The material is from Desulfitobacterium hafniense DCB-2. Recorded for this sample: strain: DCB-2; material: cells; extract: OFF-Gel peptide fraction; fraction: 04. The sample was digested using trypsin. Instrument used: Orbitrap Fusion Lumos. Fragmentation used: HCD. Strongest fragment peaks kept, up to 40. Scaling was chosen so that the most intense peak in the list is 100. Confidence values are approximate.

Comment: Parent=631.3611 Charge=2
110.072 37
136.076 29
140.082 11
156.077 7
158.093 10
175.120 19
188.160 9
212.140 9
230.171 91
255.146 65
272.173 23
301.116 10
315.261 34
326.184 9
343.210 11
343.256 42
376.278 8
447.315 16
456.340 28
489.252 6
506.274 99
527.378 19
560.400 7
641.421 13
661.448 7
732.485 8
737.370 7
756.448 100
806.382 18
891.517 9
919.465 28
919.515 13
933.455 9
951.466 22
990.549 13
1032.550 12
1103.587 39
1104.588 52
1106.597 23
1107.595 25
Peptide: [+229.1629]-IIANDYAPR, 0.99
PTMs: a TMT 6/10/11-plex tag on the N-terminus | Chemical formula: C54[13C]4H93N14[15N]O16 | Calculated mass: 1260.7029 Da | Error: +3.7 ppm | Intensity explained: 69% | Bonds covered: 8 of 8 | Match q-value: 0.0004 | Order taken from the database: none
Fragment annotation: 175.120 (y(1)) | 272.173 (y(2)) | 343.210 (y(3)) | 506.274 (y(4)) | 806.382 (y(7)) | 919.465 (y(8)) | 343.256 (b(1)) | 456.340 (b(2)) | 527.378 (b(3)) | 641.421 (b(4)) | 756.448 (b(5)) | 919.515 (b(6)) | 990.549 (b(7)) | 158.093 (y(1)-NH3) | 255.146 (y(2)-NH3) | 326.184 (y(3)-NH3) | 489.252 (y(4)-NH3) | 315.261 (a(1)) | 891.517 (a(6)) | 301.116 (internal-AND) | 136.076 (Y immonium) | 230.171 (intact tag)